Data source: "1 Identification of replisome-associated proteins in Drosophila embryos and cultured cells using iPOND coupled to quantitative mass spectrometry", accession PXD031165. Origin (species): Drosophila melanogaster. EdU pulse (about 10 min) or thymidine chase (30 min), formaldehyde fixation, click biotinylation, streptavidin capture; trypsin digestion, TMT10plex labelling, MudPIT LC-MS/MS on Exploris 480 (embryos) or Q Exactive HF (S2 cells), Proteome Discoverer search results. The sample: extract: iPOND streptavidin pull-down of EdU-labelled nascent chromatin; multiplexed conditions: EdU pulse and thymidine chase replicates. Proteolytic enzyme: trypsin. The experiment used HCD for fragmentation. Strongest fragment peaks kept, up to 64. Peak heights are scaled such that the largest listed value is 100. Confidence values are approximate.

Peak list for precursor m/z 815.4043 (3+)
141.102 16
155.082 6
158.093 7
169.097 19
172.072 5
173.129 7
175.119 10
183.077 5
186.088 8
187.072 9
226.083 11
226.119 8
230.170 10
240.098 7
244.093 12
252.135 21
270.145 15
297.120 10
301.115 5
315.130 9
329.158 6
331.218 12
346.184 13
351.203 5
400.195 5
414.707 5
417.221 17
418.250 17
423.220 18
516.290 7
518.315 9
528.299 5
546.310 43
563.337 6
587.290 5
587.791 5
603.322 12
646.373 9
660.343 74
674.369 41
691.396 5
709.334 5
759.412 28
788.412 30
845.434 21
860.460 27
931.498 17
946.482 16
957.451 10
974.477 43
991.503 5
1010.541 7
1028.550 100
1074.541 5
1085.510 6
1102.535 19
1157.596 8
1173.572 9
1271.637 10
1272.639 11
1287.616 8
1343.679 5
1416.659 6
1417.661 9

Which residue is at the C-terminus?
R, arginine.

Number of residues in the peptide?
23 amino acid residues.

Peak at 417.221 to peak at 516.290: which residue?
Subtraction gives 99.069, which matches the residue mass of valine (V) (99.068).

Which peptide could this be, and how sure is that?
[TMT6plex]-TSQQNGEQANEPATVGSVAGGGR, very high

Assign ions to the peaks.
141.10 PA-CO internal, 158.09 y1-NH3, 169.10 PA internal, 172.07 NG internal, 175.12 y1, 186.09 AN internal, 187.07 GE internal, 226.08 NE-H2O internal, 230.17 whole tag, 244.09 NE internal, 252.14 PAT-H2O internal, 270.15 PAT internal, 297.12 GEQ-H2O internal, 301.12 NGE internal, 315.13 GEQ internal, 329.16 y4-NH3, 331.22 b1, 346.18 y4, 400.20 y5-NH3, 417.22 y5, 418.25 b2, 516.29 y6, 518.32 a3, 528.30 b3-H2O, 546.31 b3, 603.32 y7, 646.37 a4, 660.34 y8, 674.37 b4, 759.41 y9, 788.41 b5, 845.43 b6, 860.46 y10, 931.50 y11, 946.48 a7, 957.45 b7-NH3, 974.48 b7, 1010.54 y12-H2O, 1028.55 y12, 1074.54 a8, 1085.51 b8-NH3, 1102.54 b8, 1157.60 y13, 1173.57 b9, 1271.64 y14, 1272.64 y14 13C, 1287.62 b10, 1416.66 b11, 1417.66 b11 13C